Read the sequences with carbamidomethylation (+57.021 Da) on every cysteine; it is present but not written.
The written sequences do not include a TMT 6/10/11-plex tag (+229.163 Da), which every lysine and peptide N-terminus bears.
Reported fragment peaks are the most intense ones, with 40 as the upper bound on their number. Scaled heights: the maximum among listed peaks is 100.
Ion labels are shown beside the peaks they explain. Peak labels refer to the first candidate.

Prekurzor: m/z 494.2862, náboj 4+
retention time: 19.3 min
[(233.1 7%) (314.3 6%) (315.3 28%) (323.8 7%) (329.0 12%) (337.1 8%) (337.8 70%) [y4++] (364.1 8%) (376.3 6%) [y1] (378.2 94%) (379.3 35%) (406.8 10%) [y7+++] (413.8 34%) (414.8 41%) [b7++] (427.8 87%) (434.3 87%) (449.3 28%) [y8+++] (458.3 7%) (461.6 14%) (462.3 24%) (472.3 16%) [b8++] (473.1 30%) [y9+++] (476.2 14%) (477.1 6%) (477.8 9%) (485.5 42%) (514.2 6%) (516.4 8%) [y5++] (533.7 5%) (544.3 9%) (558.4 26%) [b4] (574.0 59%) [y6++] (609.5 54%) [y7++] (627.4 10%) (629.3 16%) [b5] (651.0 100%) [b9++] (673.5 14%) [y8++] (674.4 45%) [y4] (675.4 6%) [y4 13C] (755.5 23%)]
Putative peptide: GEAAAQADKPNSK (99%)
Calculated mass: 1973.1150 Da
Precursor error: +0.3 ppm
Matched intensity: 48%
Backbone bonds with an ion: 7 of 12
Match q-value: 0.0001
Protein: Inhibitor of growth protein 1 (ING1, Q9UK53)
Neutral mass: 1973.116 Da
Order taken from the database: G1-A4, P10-S12

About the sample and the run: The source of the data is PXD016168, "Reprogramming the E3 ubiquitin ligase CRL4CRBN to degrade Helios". Sample: Homo sapiens. Conditions of this sample: run type: fraction series; strain: Jurkat; material: cells; health: T-cell acute lymphoblastic leukemia cell line; time: 4 hours; tmt channels: vehicle (DMSO) x3, ALV1 1 µM, ALV2 1 µM; fraction: 11. The proteins were cleaved with trypsin. The instrument was Orbitrap Fusion Lumos, and the fragmentation method was CID. MS2 resolution: low (0.5 m/z tolerance).